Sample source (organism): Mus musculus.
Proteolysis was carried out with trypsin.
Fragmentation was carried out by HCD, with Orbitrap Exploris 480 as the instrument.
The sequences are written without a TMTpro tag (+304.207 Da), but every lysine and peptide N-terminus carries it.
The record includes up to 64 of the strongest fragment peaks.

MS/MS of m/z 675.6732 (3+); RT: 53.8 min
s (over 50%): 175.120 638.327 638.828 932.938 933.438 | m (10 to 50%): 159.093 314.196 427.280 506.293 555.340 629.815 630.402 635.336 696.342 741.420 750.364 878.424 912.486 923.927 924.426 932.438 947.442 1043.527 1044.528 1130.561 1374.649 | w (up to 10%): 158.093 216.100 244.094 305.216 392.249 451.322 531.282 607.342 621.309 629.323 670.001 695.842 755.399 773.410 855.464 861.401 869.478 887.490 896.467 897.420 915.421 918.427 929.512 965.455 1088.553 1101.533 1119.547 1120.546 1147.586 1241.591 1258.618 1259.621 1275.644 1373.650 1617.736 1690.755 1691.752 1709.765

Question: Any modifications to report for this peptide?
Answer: No, none to report.

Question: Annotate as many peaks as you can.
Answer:
175.12 → y1
929.51 → y7
1147.59 → y9
1275.64 → y10
638.33 → y10²⁺
695.84 → y11²⁺
392.25 → b1
506.29 → b2
635.34 → b3
750.36 → b4
878.42 → b5
965.46 → b6
158.09 → y1-NH3
314.20 → y2-NH3
427.28 → y3-NH3
555.34 → y4-NH3
741.42 → y5-NH3
855.46 → y6-NH3
912.49 → y7-NH3
1043.53 → y8-NH3
1130.56 → y9-NH3
1258.62 → y10-NH3
629.32 → y10-H2O²⁺
629.82 → y10-NH3²⁺
1373.65 → y11-NH3
861.40 → b5-NH3
947.44 → b6-H2O
607.34 → a3
670.00 → precursor-NH3³⁺
216.10 → internal-QS
244.09 → internal-NE
159.09 → imm W
305.22 → tag ion
638.83 → y10²⁺ isotope
696.34 → y11²⁺ isotope
1044.53 → y8-NH3 isotope
1259.62 → y10-NH3 isotope
1374.65 → y11-NH3 isotope

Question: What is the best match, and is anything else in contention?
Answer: {"SNEDQSMGNWQIRR": "99%"}

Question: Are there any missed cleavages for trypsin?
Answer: Cleavage was missed after R13, for a total of 1.

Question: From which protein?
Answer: Prelamin-A/C (Lmna, P48678), residues 458 to 471.